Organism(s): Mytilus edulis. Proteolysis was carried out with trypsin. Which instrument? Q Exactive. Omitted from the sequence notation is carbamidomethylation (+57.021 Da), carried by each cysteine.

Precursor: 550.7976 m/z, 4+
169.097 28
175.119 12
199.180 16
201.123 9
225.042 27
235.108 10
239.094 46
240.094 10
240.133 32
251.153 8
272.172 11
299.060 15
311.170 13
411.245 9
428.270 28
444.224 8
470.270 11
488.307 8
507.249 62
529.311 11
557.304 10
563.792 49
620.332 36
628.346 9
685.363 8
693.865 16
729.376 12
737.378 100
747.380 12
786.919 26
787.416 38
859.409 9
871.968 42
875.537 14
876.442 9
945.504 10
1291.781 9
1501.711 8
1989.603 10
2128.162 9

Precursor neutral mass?
From (m/z − 1.00728) × 4 we get 2199.161 Da.

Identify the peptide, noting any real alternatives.
APAAFGLVSFLLHEGFDRPR [99%]

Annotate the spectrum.
737.378 → y12++
507.249 → y8++
563.792 → y9++
871.968 → y15++
787.416 → y13++ iso1
620.332 → y10++
240.133 → b3+
169.097 → b2+
428.270 → y3+
786.919 → y13++
693.865 → y11++
311.170 → b4+
175.119 → y1+
729.376 → y6-H2O+
747.380 → y6+
272.172 → y2+
235.108 → internal SF
945.504 → y16++
557.304 → internal PAAFGL
411.245 → y3-NH3+
628.346 → b7+
876.442 → y7+
859.409 → y7-NH3+
685.363 → y11-NH3++
444.224 → internal PAAFG